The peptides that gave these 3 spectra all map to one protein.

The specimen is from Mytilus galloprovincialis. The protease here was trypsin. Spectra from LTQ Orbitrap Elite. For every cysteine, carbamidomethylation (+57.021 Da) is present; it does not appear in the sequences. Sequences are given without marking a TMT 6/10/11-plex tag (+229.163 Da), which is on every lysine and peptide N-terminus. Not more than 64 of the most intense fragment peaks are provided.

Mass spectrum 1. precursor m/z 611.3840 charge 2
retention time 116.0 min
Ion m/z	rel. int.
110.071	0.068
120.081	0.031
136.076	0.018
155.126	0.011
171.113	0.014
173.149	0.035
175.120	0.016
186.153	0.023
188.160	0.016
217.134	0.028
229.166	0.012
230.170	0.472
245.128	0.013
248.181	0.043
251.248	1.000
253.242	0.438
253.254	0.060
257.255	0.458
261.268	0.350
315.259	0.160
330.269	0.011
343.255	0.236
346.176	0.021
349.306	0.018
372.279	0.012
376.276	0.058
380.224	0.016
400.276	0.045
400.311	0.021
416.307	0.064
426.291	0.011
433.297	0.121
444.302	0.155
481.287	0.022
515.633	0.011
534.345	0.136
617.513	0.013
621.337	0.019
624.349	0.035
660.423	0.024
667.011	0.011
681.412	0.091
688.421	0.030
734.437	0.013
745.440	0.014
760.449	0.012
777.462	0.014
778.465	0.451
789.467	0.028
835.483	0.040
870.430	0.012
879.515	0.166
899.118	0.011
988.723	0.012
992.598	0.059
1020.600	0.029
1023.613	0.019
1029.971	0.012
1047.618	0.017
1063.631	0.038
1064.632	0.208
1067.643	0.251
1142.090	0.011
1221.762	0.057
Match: LTPFTGK
Conf.: confident, 99%
Annotated peaks: 230.17: whole tag, 778.47: y5, 343.26: b1, 879.52: y6, 315.26: a1, 444.30: b2, 534.35: y3, 433.30: y2, 681.41: y4, 416.31: a2, 376.28: y1, 1221.76: precursor, 120.08: imm F, 688.42: b4, 789.47: b5, 660.42: a4, 346.18: internal TPF, 760.45: y5-H2O, 426.29: b2-H2O

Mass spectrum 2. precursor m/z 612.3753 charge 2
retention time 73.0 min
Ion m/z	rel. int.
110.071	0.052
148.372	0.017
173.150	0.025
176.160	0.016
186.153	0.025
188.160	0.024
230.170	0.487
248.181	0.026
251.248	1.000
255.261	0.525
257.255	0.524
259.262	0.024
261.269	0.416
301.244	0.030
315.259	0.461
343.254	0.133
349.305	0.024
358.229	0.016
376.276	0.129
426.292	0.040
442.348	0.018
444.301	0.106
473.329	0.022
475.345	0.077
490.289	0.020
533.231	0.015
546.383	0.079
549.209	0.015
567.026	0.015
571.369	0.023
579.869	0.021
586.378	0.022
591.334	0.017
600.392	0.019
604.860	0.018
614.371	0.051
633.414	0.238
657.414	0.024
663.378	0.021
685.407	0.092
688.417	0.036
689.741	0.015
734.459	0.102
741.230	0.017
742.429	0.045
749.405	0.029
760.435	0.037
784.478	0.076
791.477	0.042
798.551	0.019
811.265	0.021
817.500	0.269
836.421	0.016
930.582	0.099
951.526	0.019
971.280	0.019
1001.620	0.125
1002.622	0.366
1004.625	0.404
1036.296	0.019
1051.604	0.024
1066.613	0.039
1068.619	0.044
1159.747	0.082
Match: IM(+15.99)TSAVK
Conf.: confident, 99%
Annotated peaks: 230.17: whole tag, 315.26: a1, 817.50: y6-CH4SO, 633.41: y4, 343.25: b1, 376.28: y1, 734.46: y5, 685.41: b5-CH4SO, 546.38: y3, 475.35: y2, 784.48: b6-CH4SO, 614.37: b4-CH4SO, 426.29: b2-CH4SO, 749.41: b5, 490.29: b2, 591.33: b3

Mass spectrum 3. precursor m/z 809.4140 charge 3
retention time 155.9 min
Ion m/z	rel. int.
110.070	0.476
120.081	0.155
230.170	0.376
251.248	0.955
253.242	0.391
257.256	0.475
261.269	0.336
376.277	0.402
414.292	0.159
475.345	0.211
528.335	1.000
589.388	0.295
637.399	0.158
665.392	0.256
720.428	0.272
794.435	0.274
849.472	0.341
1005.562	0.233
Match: LANHEFMDSFGVEMNVK
Conf.: confident, 99%
Annotated peaks: 528.34: b3, 110.07: imm H, 376.28: y1, 230.17: whole tag, 849.47: y5, 589.39: y3, 794.44: b5, 720.43: y4, 665.39: b4, 1005.56: y7, 475.35: y2, 414.29: b2, 637.40: a4, 120.08: imm F

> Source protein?
Uncharacterized protein (MGAL_10B005637, A0A8B6FYG0).

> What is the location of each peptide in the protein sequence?
IMTSAVK (688-694), LANHEFMDSFGVEMNVK (897-913), LTPFTGK (914-920).

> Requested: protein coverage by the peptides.
3% (31 of 1011 residues).